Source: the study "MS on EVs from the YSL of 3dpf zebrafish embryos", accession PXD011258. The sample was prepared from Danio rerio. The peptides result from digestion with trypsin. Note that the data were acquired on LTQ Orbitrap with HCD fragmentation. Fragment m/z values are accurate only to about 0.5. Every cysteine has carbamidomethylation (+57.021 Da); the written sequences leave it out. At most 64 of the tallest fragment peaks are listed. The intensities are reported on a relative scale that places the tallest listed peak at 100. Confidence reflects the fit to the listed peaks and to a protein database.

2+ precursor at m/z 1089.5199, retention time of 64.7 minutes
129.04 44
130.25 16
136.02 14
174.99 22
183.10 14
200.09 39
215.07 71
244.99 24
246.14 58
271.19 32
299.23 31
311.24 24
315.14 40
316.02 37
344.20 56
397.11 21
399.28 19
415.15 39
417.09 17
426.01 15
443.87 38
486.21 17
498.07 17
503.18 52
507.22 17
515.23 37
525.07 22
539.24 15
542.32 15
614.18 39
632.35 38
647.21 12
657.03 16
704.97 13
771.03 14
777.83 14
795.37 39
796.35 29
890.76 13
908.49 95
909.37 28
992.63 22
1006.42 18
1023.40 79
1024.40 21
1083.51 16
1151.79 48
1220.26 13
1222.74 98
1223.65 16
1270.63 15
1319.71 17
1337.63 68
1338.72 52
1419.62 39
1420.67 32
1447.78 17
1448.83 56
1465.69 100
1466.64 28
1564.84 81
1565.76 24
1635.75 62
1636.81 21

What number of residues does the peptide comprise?
The peptide has 20 residues.

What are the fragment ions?
174.99 y1 +R, 246.14 y2 +A, 503.18 y5 +AGE, 632.35 y6 +E, 795.37 y7 +Y, 908.49 y8 +I, 1023.40 y9 +D, 1222.74 y11 +AK, 1337.63 y12 +D, 1465.69 y13 +Q, 1564.84 y14 +V, 1635.75 y15 +A, 215.07 b2 +VD, 344.20 b3 +E, 415.15 b4 +A, 614.18 b6 +QA, 1270.63 b12, 486.21 y5-17, 1006.42 y9-17, 1319.71 y12-18, 1447.78 y13-18, 397.11 b4-18, 515.23 a5, 136.02 imm. Y, 909.37 y8 M+1, 1024.40 y9 M+1, 1223.65 y11 M+1, 1338.72 y12 M+1, 1466.64 y13 M+1, 1565.76 y14 M+1, 1636.81 y15 M+1

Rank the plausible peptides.
VDEAQAVQDAKDIYEAGEAR
Estimated probability: 0.99

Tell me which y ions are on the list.
y1, y2, y5, y6, y7, y8, y9, y11, y12, y13, y14 and y15.